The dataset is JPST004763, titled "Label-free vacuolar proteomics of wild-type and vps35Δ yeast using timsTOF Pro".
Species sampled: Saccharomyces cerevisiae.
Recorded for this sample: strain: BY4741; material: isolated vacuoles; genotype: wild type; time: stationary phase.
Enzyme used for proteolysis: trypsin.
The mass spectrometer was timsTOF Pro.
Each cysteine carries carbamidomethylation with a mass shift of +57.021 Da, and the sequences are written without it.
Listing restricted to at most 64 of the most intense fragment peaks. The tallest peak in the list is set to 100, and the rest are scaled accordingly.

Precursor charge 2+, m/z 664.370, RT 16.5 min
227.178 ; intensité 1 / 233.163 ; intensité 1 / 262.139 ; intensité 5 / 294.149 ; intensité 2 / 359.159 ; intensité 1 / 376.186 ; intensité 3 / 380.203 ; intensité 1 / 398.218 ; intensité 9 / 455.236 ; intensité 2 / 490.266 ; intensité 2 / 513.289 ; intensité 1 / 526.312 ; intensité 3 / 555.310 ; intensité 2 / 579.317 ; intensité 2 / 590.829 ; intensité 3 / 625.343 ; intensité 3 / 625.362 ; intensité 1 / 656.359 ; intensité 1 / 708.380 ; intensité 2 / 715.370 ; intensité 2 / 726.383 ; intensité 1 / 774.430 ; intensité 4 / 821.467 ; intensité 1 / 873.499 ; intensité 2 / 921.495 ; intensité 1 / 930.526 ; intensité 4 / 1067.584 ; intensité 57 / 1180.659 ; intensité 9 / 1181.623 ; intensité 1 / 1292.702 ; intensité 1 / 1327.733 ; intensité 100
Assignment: FIHGVATLLNDK (confidence 0.99)
PTMs: none
Formula: C61H98N16O17
Bonds covered: 10 of 11
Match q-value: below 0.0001
Source protein: Vacuolar transporter chaperone complex subunit 4 (VTC4, P47075)
Residues: 459-470
Precursor neutral mass: 1326.725 Da
Order not fixed by the main ion series: none
What each peak is:
233.16 a2
262.14 y2
359.16 y3-NH3
376.19 y3
380.20 b3-H2O
398.22 b3
455.24 b4
590.83 y11++
625.34 b6
708.38 b7-H2O
726.38 b7
774.43 y7
821.47 b8-H2O
873.50 y8
930.53 y9
1067.58 y10
1180.66 y11
1181.62 b11
1327.73 prec